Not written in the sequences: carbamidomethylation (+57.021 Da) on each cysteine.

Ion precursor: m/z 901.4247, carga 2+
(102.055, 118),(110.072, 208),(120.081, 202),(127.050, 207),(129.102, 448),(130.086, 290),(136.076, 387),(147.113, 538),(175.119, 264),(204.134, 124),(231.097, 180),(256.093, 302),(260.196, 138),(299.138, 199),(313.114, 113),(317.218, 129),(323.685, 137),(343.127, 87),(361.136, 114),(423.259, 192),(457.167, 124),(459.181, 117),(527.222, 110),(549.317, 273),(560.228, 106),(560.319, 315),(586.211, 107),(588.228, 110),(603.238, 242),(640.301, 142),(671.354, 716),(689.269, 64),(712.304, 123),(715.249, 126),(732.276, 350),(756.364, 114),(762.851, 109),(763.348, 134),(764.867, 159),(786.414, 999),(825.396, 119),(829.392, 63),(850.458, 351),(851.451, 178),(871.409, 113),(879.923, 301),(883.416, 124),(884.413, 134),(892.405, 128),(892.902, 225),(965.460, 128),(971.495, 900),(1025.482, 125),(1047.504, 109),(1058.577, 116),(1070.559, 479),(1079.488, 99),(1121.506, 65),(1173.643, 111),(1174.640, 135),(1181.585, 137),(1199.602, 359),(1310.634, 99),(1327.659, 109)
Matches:
1) [Carbamyl]-TESNQEVANPEHYIK, 0.99
Modified residues: carbamylation on the N-terminus; Molecular formula: C76H116N22O29; Calculated mass: 1800.8279 Da; Matched intensity: 65%; Measured neutral mass: 1800.835 Da
Matched peaks:
  147.113 y1
  260.196 y2
  423.259 y3
  560.319 y4
  786.414 y6
  971.495 y8
  1070.559 y9
  1199.602 y10
  1327.659 y11
  764.867 y13^2
  829.392 y14^2
  361.136 b3
  603.238 b5
  732.276 b6
  129.102 y1-18
  130.086 y1-17
  671.354 y5-18
  1181.585 y10-18
  1310.634 y11-17
  756.364 y13-17^2
  256.093 b2-18
  343.127 b3-18
  457.167 b4-18
  586.211 b5-17
  715.249 b6-17
  892.405 prec-18^2
  892.902 prec-17^2
  459.181 ESNQ internal
  527.222 PEHY internal
  102.055 E immonium
  110.072 H immonium
  136.076 Y immonium

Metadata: The sample comes from Homo sapiens. Peptides were generated by digestion with trypsin. Peptide fragmentation: HCD.